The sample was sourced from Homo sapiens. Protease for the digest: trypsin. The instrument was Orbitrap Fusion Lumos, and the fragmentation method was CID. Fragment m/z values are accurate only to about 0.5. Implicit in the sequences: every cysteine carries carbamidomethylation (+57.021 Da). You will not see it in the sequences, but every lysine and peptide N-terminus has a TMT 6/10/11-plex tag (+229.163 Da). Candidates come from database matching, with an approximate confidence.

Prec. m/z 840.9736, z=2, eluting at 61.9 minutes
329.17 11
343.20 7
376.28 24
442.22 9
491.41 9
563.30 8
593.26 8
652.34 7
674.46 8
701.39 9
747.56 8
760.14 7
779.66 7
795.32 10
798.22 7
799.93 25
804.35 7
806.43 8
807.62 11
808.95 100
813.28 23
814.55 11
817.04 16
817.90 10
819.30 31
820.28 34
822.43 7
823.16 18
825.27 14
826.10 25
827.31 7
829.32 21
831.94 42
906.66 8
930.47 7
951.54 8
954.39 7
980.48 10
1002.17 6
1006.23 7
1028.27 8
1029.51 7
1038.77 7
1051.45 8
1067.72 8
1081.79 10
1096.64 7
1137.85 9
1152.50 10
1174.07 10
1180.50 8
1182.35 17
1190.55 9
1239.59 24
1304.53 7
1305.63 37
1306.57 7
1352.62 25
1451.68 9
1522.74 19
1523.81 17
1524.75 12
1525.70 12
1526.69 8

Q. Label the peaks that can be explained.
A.
| m/z | ion |
|---|---|
| 376.28 | y1+ +K |
| 820.28 | y5+ |
| 980.48 | y6+ +C |
| 1051.45 | y7+ +A |
| 1152.50 | y8+ +T |
| 1239.59 | y9+ +S |
| 1352.62 | y10+ +I |
| 329.17 | b1+ +V |
| 442.22 | b2+ +I |
| 701.39 | b5+ +STA |
| 1190.55 | b9+ |
| 1305.63 | b10+ +D |
| 930.47 | b7-H2O+ |
| 831.94 | precursor-H2O++ |
| 1306.57 | b10+ M+1 |

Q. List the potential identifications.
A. VISTACSLEDK (near certain)